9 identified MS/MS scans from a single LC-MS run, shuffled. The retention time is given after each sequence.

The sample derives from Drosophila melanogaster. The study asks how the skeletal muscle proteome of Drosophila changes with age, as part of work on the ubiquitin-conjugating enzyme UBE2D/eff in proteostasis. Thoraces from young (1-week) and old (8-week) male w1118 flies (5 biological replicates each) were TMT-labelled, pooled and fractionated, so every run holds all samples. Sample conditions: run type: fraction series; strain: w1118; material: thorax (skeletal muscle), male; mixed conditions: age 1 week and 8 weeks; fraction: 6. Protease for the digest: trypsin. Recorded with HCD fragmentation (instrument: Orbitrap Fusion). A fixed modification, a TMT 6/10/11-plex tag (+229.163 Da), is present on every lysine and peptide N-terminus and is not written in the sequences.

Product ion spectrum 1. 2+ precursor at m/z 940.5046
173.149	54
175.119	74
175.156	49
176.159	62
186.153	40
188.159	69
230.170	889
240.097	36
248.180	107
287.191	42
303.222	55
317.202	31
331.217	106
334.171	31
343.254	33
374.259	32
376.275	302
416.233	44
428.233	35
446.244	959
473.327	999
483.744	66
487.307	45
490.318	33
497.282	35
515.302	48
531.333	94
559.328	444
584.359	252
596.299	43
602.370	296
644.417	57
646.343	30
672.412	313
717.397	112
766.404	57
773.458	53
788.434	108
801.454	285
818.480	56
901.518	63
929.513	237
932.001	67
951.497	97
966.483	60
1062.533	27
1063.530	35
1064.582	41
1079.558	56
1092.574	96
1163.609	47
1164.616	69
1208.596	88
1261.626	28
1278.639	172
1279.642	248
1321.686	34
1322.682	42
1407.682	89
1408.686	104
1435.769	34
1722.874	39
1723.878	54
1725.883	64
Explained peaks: 376.275 y1, 473.327 y2, 602.370 y3, 717.397 y4, 788.434 y5, 951.497 y6, 1079.558 y7, 1208.596 y8, 1321.686 y9, 331.217 b1, 446.244 b2, 559.328 b3, 672.412 b4, 801.454 b5, 929.513 b6, 1092.574 b7, 1163.609 b8, 1278.639 b9, 1407.682 b10, 584.359 y3-H2O, 1062.533 y7-NH3, 428.233 b2-H2O, 303.222 a1, 531.333 a3, 644.417 a4, 773.458 a5, 901.518 a6, 1064.582 a7, 230.170 intact tag, 1063.530 y7-NH3 13C, 1279.642 b9 13C, 1322.682 y9 13C, 1408.686 b10 13C
Ranked matches:
  TDIIEQYADEPK	confident
Elution time: 70.7 minutes

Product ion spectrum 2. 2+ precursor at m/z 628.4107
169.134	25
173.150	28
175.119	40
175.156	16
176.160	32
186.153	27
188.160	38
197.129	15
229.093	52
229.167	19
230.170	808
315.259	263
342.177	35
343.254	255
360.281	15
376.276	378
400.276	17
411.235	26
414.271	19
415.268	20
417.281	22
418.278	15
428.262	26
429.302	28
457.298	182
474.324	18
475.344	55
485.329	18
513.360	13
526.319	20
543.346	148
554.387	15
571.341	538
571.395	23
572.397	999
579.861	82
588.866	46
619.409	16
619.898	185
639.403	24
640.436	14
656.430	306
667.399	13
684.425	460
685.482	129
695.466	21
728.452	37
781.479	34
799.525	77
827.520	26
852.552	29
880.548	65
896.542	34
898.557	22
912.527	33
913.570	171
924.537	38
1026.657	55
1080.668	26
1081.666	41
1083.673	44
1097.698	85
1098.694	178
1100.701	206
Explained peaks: 376.276 y1, 475.344 y2, 572.397 y3, 685.482 y4, 799.525 y5, 913.570 y6, 343.254 b1, 457.298 b2, 571.341 b3, 684.425 b4, 781.479 b5, 880.548 b6, 554.387 y3-H2O, 896.542 y6-NH3, 667.399 b4-NH3, 315.259 a1, 429.302 a2, 543.346 a3, 656.430 a4, 852.552 a6, 619.409 prec-H2O 2+, 619.898 prec-NH3 2+, 169.134 internal-PV-CO, 197.129 internal-PV, 229.093 internal-NN, 342.177 internal-NNL, 230.170 intact tag
Ranked matches:
  INNLPVK	confident
Elution time: 59.5 minutes

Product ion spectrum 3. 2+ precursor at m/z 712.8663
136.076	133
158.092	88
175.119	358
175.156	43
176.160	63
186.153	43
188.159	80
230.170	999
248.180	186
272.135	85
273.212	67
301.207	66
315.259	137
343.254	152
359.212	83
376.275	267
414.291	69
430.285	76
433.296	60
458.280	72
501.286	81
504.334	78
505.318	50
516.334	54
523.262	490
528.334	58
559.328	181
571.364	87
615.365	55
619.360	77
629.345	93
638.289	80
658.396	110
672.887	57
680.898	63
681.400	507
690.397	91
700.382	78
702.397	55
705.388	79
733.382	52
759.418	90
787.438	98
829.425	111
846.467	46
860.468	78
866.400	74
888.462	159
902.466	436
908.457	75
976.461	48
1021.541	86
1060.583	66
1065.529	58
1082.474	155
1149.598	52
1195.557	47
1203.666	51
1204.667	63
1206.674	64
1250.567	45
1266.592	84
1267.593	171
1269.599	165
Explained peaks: 175.119 y1, 523.262 y4, 638.289 y5, 866.400 y7, 1082.474 y9, 343.254 b1, 430.285 b2, 559.328 b3, 658.396 b4, 787.438 b5, 902.466 b6, 1065.529 b7, 158.092 y1-NH3, 272.135 y2-NH3, 315.259 a1, 136.076 imm(Y), 230.170 intact tag
Ranked matches:
  LSEVEDYANR	confident
Elution time: 48.3 minutes

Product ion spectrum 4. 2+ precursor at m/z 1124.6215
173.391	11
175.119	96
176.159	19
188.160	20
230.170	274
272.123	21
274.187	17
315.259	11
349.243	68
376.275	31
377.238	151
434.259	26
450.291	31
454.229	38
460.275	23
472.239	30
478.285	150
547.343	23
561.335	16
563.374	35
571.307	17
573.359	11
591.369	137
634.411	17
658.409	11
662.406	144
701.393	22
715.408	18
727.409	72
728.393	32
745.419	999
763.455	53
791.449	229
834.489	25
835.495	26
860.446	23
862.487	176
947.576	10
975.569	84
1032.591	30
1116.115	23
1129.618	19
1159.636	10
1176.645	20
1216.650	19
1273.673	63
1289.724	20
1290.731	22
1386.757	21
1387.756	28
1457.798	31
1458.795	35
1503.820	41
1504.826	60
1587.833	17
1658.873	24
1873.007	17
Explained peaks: 175.119 y1, 274.187 y2, 561.335 y5, 745.419 y7, 860.446 y8, 1129.618 y11, 1216.650 y12, 1273.673 y13, 1386.757 y14, 1457.798 y15, 377.238 b1, 478.285 b2, 591.369 b3, 662.406 b4, 791.449 b5, 862.487 b6, 975.569 b7, 1032.591 b8, 1176.645 b10, 1289.724 b11, 1503.820 b13, 727.409 y7-H2O, 728.393 y7-NH3, 460.275 b2-H2O, 573.359 b3-H2O, 349.243 a1, 450.291 a2, 563.374 a3, 634.411 a4, 763.455 a5, 834.489 a6, 947.576 a7, 1116.115 prec-NH3 2+, 272.123 internal-AEA, 472.239 internal-PSSTV, 571.307 internal-PSSTVV, 230.170 intact tag, 835.495 a6 13C, 1290.731 b11 13C, 1387.756 y14 13C, 1458.795 y15 13C, 1504.826 b13 13C
Ranked matches:
  FTLAEAIGSGLVDPSSTVVR	confident
Elution time: 126.1 minutes

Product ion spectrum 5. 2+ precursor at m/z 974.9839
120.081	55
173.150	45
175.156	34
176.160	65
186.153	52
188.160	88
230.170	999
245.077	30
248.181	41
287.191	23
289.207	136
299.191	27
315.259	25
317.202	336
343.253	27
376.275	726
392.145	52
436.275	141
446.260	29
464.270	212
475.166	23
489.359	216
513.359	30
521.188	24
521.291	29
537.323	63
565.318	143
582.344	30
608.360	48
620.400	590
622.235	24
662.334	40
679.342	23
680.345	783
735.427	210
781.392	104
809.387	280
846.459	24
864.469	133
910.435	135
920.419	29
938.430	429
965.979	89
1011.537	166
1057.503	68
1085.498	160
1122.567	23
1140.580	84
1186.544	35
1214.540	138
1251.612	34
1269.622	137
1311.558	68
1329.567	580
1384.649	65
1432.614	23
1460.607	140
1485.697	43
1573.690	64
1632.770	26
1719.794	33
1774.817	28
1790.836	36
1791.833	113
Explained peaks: 376.275 y1, 489.359 y2, 620.400 y3, 735.427 y4, 864.469 y5, 1011.537 y6, 1140.580 y7, 1269.622 y8, 1384.649 y9, 1485.697 y10, 1632.770 y11, 317.202 b1, 464.270 b2, 565.318 b3, 680.345 b4, 809.387 b5, 938.430 b6, 1085.498 b7, 1214.540 b8, 1329.567 b9, 1460.607 b10, 1573.690 b11, 846.459 y5-H2O, 1122.567 y7-H2O, 1251.612 y8-H2O, 446.260 b2-H2O, 662.334 b4-H2O, 920.419 b6-H2O, 1311.558 b9-H2O, 289.207 a1, 436.275 a2, 537.323 a3, 781.392 a5, 910.435 a6, 1057.503 a7, 1186.544 a8, 1432.614 a10, 965.979 prec-H2O 2+, 245.077 internal-DE, 392.145 internal-FED, 475.166 internal-TDEE, 521.188 internal-DEEF, 120.081 imm(F), 230.170 intact tag
Ranked matches:
  SFTDEEFEDMIK	confident
Elution time: 95.8 minutes

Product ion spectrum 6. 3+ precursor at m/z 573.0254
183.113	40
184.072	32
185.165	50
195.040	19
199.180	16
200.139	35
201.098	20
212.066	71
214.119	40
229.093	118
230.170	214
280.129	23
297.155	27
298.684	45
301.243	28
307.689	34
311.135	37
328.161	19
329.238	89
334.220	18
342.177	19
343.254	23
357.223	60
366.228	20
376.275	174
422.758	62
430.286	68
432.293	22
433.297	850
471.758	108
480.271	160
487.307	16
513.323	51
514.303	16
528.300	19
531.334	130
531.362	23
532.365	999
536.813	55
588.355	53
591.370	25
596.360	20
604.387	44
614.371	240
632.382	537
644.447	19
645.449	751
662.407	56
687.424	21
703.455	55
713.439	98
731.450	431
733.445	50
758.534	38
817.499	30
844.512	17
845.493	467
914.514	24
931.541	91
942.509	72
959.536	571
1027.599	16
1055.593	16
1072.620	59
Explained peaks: 376.275 y1, 433.297 y2, 532.365 y3, 645.449 y4, 758.534 y5, 329.238 b1, 430.286 b2, 531.334 b3, 632.382 b4, 731.450 b5, 845.493 b6, 959.536 b7, 1072.620 b8, 513.323 b3-H2O, 614.371 b4-H2O, 713.439 b5-H2O, 942.509 b7-NH3, 1055.593 b8-NH3, 301.243 a1, 604.387 a4, 703.455 a5, 817.499 a6, 931.541 a7, 201.098 internal-NN-CO, 214.119 internal-VN, 229.093 internal-NN, 328.161 internal-VNN, 342.177 internal-NNI, 230.170 intact tag
Ranked matches:
  VTTTVNNIIVGK	confident
Elution time: 79.5 minutes

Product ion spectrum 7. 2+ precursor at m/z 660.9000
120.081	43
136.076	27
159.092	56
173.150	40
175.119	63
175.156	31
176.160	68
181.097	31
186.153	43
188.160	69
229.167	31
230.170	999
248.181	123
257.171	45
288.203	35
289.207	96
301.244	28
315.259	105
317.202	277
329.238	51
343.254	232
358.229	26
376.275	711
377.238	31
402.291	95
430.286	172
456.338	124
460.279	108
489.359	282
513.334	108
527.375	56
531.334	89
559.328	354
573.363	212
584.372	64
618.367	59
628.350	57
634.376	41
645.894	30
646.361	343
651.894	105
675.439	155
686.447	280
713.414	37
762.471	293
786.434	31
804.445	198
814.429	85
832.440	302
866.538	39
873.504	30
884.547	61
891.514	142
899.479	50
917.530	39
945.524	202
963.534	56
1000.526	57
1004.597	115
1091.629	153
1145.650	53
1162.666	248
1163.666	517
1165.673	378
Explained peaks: 376.275 y1, 489.359 y2, 675.439 y3, 762.471 y4, 891.514 y5, 1004.597 y6, 317.202 b1, 430.286 b2, 559.328 b3, 646.361 b4, 832.440 b5, 945.524 b6, 873.504 y5-H2O, 628.350 b4-H2O, 814.429 b5-H2O, 289.207 a1, 402.291 a2, 531.334 a3, 618.367 a4, 804.445 a5, 917.530 a6, 651.894 prec-H2O 2+, 159.092 imm(W), 230.170 intact tag
Ranked matches:
  SLESWIK	confident
Elution time: 81.9 minutes

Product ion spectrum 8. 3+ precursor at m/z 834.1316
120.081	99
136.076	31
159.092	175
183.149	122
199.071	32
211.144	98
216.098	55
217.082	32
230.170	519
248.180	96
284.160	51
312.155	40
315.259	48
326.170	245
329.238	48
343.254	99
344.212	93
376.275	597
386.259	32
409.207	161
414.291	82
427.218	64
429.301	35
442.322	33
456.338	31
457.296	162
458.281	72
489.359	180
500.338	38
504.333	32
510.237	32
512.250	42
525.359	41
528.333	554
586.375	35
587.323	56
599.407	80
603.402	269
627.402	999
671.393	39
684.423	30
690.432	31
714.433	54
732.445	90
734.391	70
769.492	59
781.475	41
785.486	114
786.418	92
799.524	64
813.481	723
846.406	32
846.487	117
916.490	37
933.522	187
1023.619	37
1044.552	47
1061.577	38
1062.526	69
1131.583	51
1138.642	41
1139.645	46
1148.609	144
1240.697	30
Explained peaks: 376.275 y1, 489.359 y2, 603.402 y3, 732.445 y4, 846.487 y5, 933.522 y6, 1061.577 y7, 1148.609 y8, 344.212 b1, 457.296 b2, 528.333 b3, 627.402 b4, 813.481 b5, 1023.619 b7, 1138.642 b8, 586.375 y3-NH3, 714.433 y4-H2O, 916.490 y6-NH3, 1044.552 y7-NH3, 1131.583 y8-NH3, 429.301 a2, 500.338 a3, 599.407 a4, 785.486 a5, 183.149 internal-PL-CO, 199.071 internal-DT-H2O, 211.144 internal-PL, 216.098 internal-SQ, 217.082 internal-DT, 326.170 internal-PLD, 427.218 internal-PLDT, 512.250 internal-WPLD, 159.092 imm(W), 230.170 intact tag, 1139.645 b8 13C
Ranked matches:
  NLAVWPLDTLSQSNENLK	confident
Elution time: 124.1 minutes

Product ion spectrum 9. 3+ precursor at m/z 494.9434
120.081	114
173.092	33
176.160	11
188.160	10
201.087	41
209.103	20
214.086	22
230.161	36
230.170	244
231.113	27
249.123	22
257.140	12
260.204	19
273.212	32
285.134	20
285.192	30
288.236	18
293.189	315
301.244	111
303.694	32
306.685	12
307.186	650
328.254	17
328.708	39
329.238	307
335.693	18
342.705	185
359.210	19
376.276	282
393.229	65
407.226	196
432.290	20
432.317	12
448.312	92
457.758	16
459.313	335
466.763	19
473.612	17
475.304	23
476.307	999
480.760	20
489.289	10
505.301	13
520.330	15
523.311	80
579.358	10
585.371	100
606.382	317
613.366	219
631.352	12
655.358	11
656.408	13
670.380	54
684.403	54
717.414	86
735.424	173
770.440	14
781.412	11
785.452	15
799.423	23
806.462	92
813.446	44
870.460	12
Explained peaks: 376.276 y1, 523.311 y2, 670.380 y3, 335.693 y3 2+, 799.423 y4, 870.460 y5, 329.238 b1, 476.307 b2, 613.366 b3, 307.186 b3 2+, 684.403 b4, 342.705 b4 2+, 813.446 b5, 407.226 b5 2+, 480.760 b6 2+, 459.313 y2-CH4SO, 505.301 y2-H2O, 606.382 y3-CH4SO, 303.694 y3-CH4SO 2+, 735.424 y4-CH4SO, 781.412 y4-H2O, 806.462 y5-CH4SO, 301.244 a1, 448.312 a2, 585.371 a3, 656.408 a4, 785.452 a5, 473.612 prec-CH4SO 3+, 173.092 internal-AE-CO, 201.087 internal-AE, 209.103 internal-HA, 257.140 internal-FH-CO, 285.134 internal-FH, 120.081 imm(F), 230.170 intact tag
Ranked matches:
  VFHAEFM(ox)K	confident
Elution time: 55.4 minutes